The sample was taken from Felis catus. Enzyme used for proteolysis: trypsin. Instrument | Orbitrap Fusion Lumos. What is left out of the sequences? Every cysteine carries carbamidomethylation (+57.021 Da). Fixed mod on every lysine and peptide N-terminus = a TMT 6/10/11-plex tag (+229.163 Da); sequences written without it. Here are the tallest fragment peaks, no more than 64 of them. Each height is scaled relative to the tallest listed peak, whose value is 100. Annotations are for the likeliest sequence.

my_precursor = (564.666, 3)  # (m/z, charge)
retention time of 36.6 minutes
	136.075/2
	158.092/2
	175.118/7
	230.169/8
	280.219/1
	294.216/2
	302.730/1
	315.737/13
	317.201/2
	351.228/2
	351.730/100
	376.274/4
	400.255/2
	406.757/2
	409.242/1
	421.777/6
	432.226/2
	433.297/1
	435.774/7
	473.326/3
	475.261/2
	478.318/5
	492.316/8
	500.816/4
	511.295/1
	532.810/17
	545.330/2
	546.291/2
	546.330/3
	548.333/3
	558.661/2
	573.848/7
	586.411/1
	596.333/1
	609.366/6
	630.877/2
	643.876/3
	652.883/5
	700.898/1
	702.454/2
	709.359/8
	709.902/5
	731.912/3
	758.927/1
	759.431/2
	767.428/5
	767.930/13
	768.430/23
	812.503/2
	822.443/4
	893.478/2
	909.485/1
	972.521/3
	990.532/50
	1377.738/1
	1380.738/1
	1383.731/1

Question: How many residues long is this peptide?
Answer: Length: 11 residues.

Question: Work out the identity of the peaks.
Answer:
mz,ion
175.12,y1+ +R
475.26,y4+ +SNV
546.29,y5+ +A
709.36,y6+ +Y
822.44,y7+ +L
893.48,y8+ +A
990.53,y9+ +P
294.22,b1++ +K
702.45,b2+ +D
351.73,b2++
400.26,b3++ +P
435.77,b4++ +A
492.32,b5++ +L
573.85,b6++ +Y
609.37,b7++ +A
652.88,b8++ +S
709.90,b9++ +N
759.43,b10++ +V
158.09,y1-NH3+
972.52,y9-H2O+
643.88,b8-H2O++
700.90,b9-H2O++
558.66,p-H2O+++
136.08,immonium Y
230.17,tag ion

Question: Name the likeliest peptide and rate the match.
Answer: KDPALYASNVR (firm, 99%)